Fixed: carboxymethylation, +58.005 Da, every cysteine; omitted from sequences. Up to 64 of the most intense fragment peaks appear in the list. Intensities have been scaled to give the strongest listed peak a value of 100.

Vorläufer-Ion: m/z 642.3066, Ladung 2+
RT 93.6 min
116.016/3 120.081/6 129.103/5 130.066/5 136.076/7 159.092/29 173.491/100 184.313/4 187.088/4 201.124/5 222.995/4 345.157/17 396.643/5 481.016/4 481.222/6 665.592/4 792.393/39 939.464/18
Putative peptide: TGWFPANYAEK - 0.60
Marked peaks: 792.393: y7+, 159.092: immonium W, 939.464: y8+, 345.157: b3+, 136.076: immonium Y, 120.081: immonium F, 129.103: y1-H2O+

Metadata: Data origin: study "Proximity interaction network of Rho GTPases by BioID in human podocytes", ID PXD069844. Sample source (organism): Homo sapiens. Sample details: material: immortalized podocytes, streptavidin pulldown; treatment: BioID bait Rac1; genotype: nucleotide-free mutant. Proteolytic enzyme: trypsin. The instrument used was Orbitrap Fusion.